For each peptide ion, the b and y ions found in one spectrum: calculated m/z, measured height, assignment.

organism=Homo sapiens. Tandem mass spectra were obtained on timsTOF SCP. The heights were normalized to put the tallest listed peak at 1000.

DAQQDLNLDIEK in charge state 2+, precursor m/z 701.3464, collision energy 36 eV
[276.155]=593(y2) [315.130]=607(b3) [389.239]=786(y3) [443.188]=469(b4) [504.266]=441(y4)
[558.215]=345(b5) [617.350]=62(y5) [731.393]=221(y6) [785.342]=352(b7) [844.477]=648(y7)
[959.504]=572(y8) [1087.563]=1000(y9) [1215.622]=476(y10)

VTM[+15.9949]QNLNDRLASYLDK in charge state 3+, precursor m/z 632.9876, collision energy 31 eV
[262.140]=96(y2) [348.159]=147(b3) [348.682]=222(y6++) [375.224]=133(y3) [476.217]=154(b4)
[483.274]=155(y8++) [538.287]=163(y4) [540.788]=250(y9++) [590.260]=149(b5) [597.809]=163(y10++)
[601.303]=139(b10++) [625.319]=94(y5) [636.822]=67(b11++) [654.351]=291(y11++) [680.338]=251(b12++)
[696.356]=213(y6) [703.344]=144(b6) [711.373]=674(y12++) [761.870]=166(b13++) [775.402]=862(y13++)
[809.440]=94(y7) [817.387]=117(b7) [818.412]=147(b14++) [848.920]=1000(y14++) [875.925]=114(b15++)
[899.444]=738(y15++) [965.541]=94(y8) [1080.568]=46(y9) [1194.611]=170(y10) [1522.732]=115(b13)

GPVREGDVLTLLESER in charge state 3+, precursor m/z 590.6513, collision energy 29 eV
[304.162]=215(y2) [317.164]=19(y5++) [373.706]=93(y6++) [391.194]=300(y3) [405.709]=173(b8++)
[410.251]=116(b4) [424.230]=222(y7++) [462.251]=285(b9++) [512.775]=414(b10++) [520.236]=1000(y4)
[569.317]=230(b11++) [596.315]=192(b6) [616.330]=137(y11++) [633.320]=623(y5) [711.342]=143(b7)
[746.404]=475(y6) [810.410]=230(b8) [847.452]=572(y7) [923.495]=316(b9) [960.536]=141(y8)
[1024.542]=72(b10) [1137.626]=38(b11)

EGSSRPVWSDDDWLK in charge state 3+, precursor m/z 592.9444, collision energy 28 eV
[259.122]=75(b5++) [260.197]=567(y2) [396.182]=842(y6++) [439.698]=783(y7++) [446.276]=525(y3)
[517.237]=717(b5) [532.738]=917(y8++) [561.303]=408(y4) [630.798]=1000(y10++) [676.330]=367(y5)
[713.358]=475(b7) [752.365]=717(y12++) [791.357]=958(y6) [795.881]=467(y13++) [824.392]=933(y14++)
[878.389]=950(y7) [1064.468]=558(y8)

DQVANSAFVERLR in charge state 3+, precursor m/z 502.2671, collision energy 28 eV
[244.093]=151(b2) [288.203]=242(y2) [343.161]=177(b3) [444.304]=233(y3) [445.764]=184(y7++)
[489.280]=177(y8++) [546.301]=368(y9++) [573.347]=122(y4) [581.820]=1000(y10++) [631.354]=494(y11++)
[672.415]=93(y5) [819.484]=44(y6) [977.553]=117(y8)

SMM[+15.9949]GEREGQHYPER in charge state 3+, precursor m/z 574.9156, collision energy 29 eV
[366.115]=600(b3) [401.214]=783(y3) [564.278]=644(y4) [580.235]=1000(b10++) [701.337]=391(y5)
[752.833]=792(y12++) [818.354]=652(y13++) [1300.603]=496(y10)